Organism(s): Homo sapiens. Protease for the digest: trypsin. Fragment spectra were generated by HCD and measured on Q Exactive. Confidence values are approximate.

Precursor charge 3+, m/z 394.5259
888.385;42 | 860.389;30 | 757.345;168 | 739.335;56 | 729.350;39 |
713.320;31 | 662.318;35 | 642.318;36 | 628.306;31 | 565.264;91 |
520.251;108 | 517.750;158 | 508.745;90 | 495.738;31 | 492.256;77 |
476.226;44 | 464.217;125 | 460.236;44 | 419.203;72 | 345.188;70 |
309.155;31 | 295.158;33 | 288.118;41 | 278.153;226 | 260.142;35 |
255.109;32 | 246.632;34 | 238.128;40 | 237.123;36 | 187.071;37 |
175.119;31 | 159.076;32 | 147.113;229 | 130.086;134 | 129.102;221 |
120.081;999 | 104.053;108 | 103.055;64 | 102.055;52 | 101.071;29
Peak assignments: {"120.081": "imm F", "147.113": "y1", "278.153": "y2", "129.102": "y1-H2O", "517.750": "y9++", "130.086": "y1-NH3", "464.217": "y4", "104.053": "imm M", "520.251": "b4", "565.264": "y5", "508.745": "y9-H2O++", "492.256": "a4", "419.203": "b3", "102.055": "imm E", "460.236": "y8++", "288.118": "int TGE", "187.071": "int GE", "662.318": "y6", "260.142": "y2-H2O", "159.076": "int TG", "309.155": "b5++"}
Best hit: FDRTPTGEMK
Confidence: 99%
Other contenders: -
Mods: none; Chemical formula: C50H80N14O17S; Calculated mass: 1180.5547 Da; Precursor error: +1.0 ppm; Intensity explained: 77%; Bonds covered: 8 of 9; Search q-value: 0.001; Order taken from the database: G7-E8